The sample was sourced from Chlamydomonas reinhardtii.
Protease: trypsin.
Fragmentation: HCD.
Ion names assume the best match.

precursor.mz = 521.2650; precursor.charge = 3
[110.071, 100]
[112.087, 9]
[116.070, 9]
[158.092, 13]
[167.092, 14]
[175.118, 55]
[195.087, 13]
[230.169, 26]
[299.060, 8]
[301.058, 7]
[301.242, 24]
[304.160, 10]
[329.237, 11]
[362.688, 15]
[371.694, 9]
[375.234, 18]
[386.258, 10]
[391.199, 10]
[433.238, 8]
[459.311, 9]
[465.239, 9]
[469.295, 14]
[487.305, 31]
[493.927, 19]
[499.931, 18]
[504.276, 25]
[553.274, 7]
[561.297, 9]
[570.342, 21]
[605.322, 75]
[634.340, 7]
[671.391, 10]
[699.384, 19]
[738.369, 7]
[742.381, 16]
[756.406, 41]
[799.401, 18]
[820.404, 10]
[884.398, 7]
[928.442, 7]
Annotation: 175.118 = y1, 375.234 = y3, 504.276 = y4, 605.322 = y5, 742.381 = y6, 371.694 = y6^2, 799.401 = y7, 928.442 = y8, 329.237 = b1, 386.258 = b2, 487.305 = b3, 634.340 = b4, 820.404 = b6, 158.092 = y1-17, 362.688 = y6-18^2, 391.199 = y7-18^2, 469.295 = b3-18, 570.342 = b4-64, 699.384 = b5-64, 756.406 = b6-64, 301.242 = a1, 459.311 = a3, 499.931 = p-64^3, 167.092 = int GH-28, 195.087 = int GH, 110.071 = imm(H), 112.087 = imm(R-17), 230.169 = cleaved tag
Best match: [TMT6plex]-VGTM[Oxidation]EGHTETVR, very high, 99%
Modified residues: a TMT 6/10/11-plex tag on the N-terminus and oxidation on M4
Molecular formula: C61[13C]4H109N18[15N]O23S
Monoisotopic mass: 1560.7769 Da
Mass error: -2.4 ppm
Matched intensity: 85%
Bond coverage: 10 of 11
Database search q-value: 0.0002
Taxon: Chlamydomonas reinhardtii
Precursor neutral mass: 1560.773 Da
Stretches of unproven order: T10-V11